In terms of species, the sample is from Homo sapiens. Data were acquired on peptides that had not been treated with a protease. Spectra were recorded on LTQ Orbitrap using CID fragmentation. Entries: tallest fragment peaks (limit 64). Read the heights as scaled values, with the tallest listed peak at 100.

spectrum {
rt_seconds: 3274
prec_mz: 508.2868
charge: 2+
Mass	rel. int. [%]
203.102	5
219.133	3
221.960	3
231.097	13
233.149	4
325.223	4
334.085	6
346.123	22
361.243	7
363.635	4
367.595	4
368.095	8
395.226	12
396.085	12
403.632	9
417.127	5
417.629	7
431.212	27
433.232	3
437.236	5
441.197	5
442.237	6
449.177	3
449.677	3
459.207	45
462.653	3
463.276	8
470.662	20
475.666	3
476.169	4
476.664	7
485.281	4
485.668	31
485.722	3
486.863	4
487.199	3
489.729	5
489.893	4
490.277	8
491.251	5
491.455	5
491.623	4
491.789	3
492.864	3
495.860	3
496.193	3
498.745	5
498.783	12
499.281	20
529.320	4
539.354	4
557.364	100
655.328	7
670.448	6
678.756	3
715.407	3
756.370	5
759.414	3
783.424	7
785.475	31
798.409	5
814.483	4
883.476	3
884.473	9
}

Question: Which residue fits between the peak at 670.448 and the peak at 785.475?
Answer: The spacing comes out at 115.027. That corresponds to aspartate (D), residue mass 115.027.

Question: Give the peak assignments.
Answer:
mz,ion
233.149,y2 +TL
361.243,y3 +K
557.364,y5 +PV
670.448,y6 +I
785.475,y7 +D
231.097,b2 +TE
346.123,b3 +D
459.207,b4 +I
655.328,b6 +PV
783.424,b7 +K
884.473,b8 +T
539.354,y5-H2O
441.197,b4-H2O
203.102,a2
431.212,a4
499.281,prec-H2O²⁺
325.223,internal PVK

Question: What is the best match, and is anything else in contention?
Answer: TEDIPVKTL [0.99]

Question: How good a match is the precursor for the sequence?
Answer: Theoretical m/z = 508.2871, thus error = -0.7 ppm.

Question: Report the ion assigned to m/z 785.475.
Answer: The peak at m/z 785.475 comes from y7, that is, the last 7 residues (DIPVKTL), charge 1+.

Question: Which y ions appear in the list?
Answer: y2, y3, y5, y6 and y7.